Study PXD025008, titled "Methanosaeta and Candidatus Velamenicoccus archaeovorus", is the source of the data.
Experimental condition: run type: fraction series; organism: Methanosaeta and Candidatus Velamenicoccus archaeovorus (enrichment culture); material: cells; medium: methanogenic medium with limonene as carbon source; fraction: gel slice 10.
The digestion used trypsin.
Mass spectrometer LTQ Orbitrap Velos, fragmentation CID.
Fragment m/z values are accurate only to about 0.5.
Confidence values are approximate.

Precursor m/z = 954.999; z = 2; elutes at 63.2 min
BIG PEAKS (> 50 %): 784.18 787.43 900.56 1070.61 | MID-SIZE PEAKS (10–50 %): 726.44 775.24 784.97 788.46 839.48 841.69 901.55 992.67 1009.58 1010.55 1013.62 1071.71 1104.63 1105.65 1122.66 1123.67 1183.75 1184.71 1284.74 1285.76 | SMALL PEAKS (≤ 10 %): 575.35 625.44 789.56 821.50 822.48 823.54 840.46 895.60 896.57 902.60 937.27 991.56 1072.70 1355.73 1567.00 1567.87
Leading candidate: AGVDPNATLGLLPDAEIDK, 0.99
PTMs: none | Measured neutral mass: 1907.983 Da
Peaks accounted for: [(787.43, "y7"), (784.18, "y15²⁺"), (1070.61, "y10"), (900.56, "y8"), (1122.66, "b12"), (1071.71, "y10 M+1"), (788.46, "y7 M+1"), (901.55, "y8 M+1"), (1009.58, "b11"), (839.48, "b9"), (1183.75, "y11"), (1284.74, "y12"), (1123.67, "b12 M+1"), (1285.76, "y12 M+1"), (841.69, "y16²⁺"), (1184.71, "y11 M+1"), (1105.65, "b12-NH3"), (1010.55, "b11 M+1"), (1013.62, "y9"), (1104.63, "b12-H2O"), (726.44, "b8"), (1567.00, "y15"), (1567.87, "y15 M+1"), (821.50, "b9-H2O"), (991.56, "b11-H2O"), (575.35, "y5"), (840.46, "b9 M+1"), (625.44, "b7"), (1355.73, "y13")]